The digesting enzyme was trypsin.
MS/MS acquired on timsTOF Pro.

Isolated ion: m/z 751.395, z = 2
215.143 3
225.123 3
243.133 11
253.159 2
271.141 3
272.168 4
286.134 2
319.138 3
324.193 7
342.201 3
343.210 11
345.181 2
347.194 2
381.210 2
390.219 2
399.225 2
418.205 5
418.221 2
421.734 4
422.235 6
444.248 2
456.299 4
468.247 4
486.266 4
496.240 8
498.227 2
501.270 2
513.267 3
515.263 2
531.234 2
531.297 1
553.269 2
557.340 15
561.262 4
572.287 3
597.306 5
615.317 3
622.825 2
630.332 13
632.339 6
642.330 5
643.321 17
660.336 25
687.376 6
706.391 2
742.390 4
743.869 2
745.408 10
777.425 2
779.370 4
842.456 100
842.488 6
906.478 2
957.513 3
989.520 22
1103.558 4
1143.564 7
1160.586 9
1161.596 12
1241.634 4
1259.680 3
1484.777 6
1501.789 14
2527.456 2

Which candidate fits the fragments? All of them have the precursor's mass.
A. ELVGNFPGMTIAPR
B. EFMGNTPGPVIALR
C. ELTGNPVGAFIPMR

Answer: A
How many b and y ions match? 17 for A, 1 for B and 3 for C.

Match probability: 0.99
Fragment ions: a2 (215.143) | b2-H2O (225.123) | b2 (243.133) | internal VGN (271.141) | y2 (272.168) | internal GNF (319.138) | b3-H2O (324.193) | b3 (342.201) | y3 (343.210) | b4-H2O (381.210) | b4 (399.225) | y8++ (421.734) | y4 (456.299) | y9-H2O++ (486.266) | b5-NH3 (496.240) | b5 (513.267) | y5 (557.340) | y11-NH3++ (572.287) | y12++ (630.332) | a6 (632.339) | b6-H2O (642.330) | b6-NH3 (643.321) | b6 (660.336) | p-H2O++ (742.390) | y7 (745.408) | y8 (842.456) | y9 (989.520) | y10 (1103.558) | y11-NH3 (1143.564) | y11 (1160.586) | y11 M+1 (1161.596) | y12-H2O (1241.634) | y12 (1259.680) | p (1501.789)